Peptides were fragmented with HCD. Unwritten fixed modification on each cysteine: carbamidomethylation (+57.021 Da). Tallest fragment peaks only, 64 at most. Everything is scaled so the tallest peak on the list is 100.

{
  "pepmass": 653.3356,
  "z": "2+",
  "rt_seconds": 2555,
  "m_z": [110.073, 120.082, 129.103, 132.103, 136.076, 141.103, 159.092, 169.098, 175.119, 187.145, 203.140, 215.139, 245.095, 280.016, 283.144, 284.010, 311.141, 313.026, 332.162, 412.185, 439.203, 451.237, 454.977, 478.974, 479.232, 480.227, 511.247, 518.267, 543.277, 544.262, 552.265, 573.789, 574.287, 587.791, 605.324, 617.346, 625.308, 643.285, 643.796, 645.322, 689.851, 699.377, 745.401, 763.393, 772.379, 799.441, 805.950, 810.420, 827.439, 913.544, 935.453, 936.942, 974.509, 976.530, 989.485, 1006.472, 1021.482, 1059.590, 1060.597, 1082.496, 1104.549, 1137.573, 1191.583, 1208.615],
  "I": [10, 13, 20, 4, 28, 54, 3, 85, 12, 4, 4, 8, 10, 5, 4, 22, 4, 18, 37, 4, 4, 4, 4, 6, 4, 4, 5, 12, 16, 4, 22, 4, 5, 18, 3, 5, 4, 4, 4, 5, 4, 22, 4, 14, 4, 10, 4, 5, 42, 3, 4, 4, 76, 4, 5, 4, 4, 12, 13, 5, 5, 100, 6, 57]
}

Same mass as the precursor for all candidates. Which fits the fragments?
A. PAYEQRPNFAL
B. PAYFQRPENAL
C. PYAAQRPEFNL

B fits best. b and y ion matches: 9 for A, 15 for B and 5 for C.

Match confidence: 0.99
Peak identities: y(1) at 132.103, y(2) at 203.140, y(5) at 543.277, y(6) at 699.377, y(7) at 827.439, y(8) at 974.509, y(9) at 1137.573, y(10) at 1208.615, b(2) at 169.098, b(3) at 332.162, b(4) at 479.232, b(6) at 763.393, b(8) at 989.485, b(9)^2+ at 552.265, b(10)^2+ at 587.791, y(7)-NH3 at 810.420, y(10)-NH3 at 1191.583, a(2) at 141.103, a(4) at 451.237, int(YF-CO) at 283.144, int(YF) at 311.141, int(PENA) at 412.185, immonium F at 120.082, immonium Y at 136.076